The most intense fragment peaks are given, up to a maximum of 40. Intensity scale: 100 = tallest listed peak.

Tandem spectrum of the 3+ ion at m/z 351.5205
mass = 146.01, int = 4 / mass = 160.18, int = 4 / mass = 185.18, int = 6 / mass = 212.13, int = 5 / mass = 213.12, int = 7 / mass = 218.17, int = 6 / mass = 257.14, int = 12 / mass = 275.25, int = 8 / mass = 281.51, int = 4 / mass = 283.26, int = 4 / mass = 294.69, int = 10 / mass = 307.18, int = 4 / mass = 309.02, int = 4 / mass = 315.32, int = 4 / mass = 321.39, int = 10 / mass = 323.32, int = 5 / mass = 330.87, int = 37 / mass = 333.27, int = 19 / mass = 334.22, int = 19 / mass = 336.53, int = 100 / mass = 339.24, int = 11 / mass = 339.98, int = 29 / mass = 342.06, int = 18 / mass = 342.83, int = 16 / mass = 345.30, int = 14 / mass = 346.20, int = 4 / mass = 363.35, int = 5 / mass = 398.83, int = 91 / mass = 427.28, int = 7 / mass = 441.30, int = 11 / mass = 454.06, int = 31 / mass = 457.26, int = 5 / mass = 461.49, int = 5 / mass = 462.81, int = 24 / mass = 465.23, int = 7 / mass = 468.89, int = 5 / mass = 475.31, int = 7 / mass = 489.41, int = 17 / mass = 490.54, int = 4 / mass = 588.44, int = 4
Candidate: (cam)-AQAHIEAGAK
Conf.: probable, 85%
PTMs: carbamidomethylation on the N-terminus
Molecular formula: C44H73N15O15
Theoretical neutral mass: 1051.5411 Da
Precursor error: -1.3 ppm
Intensity explained: 38%
Backbone bonds with an ion: 8 of 9
Neutral mass: 1051.540 Da
Order taken from the database: E6-A7
Fragment matches: 218.17 y2, 257.14 b2, 275.25 y3, 294.69 y6(2+), 345.30 b6-H2O(2+), 363.35 y7(2+), 398.83 y8(2+), 454.06 b9(2+), 457.26 y5-H2O, 462.81 y9(2+), 465.23 b4, 475.31 y5, 588.44 y6

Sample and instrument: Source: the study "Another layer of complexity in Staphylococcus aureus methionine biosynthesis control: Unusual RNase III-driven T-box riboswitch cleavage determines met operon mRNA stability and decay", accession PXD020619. Source organism: Staphylococcus aureus subsp. aureus str. Newman. Digestion: trypsin. Which fragmentation method? CID. The fragment scans are low resolution (about ±0.5 m/z).